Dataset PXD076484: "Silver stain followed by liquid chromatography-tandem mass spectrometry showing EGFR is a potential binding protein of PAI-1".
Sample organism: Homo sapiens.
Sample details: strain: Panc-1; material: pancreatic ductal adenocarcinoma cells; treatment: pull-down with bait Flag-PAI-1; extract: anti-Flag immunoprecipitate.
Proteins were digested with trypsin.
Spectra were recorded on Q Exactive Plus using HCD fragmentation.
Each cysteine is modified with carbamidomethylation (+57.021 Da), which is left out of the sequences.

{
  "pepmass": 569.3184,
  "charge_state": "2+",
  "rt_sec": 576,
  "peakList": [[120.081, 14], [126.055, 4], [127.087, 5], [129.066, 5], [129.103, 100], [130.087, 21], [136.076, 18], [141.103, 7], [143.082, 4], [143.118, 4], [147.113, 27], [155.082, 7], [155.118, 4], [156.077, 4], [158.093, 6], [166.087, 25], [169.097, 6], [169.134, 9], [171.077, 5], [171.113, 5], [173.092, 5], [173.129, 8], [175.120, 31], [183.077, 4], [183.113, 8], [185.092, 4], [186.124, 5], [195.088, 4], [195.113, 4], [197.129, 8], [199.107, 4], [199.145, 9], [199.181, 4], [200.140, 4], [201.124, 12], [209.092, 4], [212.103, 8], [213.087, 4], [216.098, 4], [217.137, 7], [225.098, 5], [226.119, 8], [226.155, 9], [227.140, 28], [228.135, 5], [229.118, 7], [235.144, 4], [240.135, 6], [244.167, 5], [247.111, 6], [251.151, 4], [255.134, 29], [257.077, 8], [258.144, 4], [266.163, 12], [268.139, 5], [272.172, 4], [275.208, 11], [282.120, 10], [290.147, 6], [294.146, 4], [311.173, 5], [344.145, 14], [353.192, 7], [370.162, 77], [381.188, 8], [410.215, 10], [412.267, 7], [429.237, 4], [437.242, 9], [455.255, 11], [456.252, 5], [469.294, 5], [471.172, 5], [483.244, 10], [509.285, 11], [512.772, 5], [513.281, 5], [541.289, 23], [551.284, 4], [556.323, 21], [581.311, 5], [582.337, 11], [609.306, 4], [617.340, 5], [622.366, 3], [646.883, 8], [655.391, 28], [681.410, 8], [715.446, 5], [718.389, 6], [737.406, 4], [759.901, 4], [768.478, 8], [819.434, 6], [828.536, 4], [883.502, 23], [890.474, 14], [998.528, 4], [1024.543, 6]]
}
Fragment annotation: y1-18 129.103; y1-17 130.087; y1 147.113; a2 227.140; b2 255.134; y2 275.208; int. SGH 282.120; int. DDI 344.145; b3 370.162; int. VSGH 381.188; int. SGHK 410.215; y3 412.267; y4 469.294; b4 483.244; y5 556.323; y6 655.391; y7 768.478; y8 883.502; y9 998.528
Shortlist:
* (+26)-IDDIVSGHKK	0.85
Theoretical neutral mass: 1136.6190 Da
Share of listed intensity explained: 44%
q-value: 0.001
Protein match: T-complex protein 1 subunit gamma (CCT3, P49368)
Organism: Homo sapiens
Precursor neutral mass: 1136.622 Da
Residues whose order the peaks leave open: none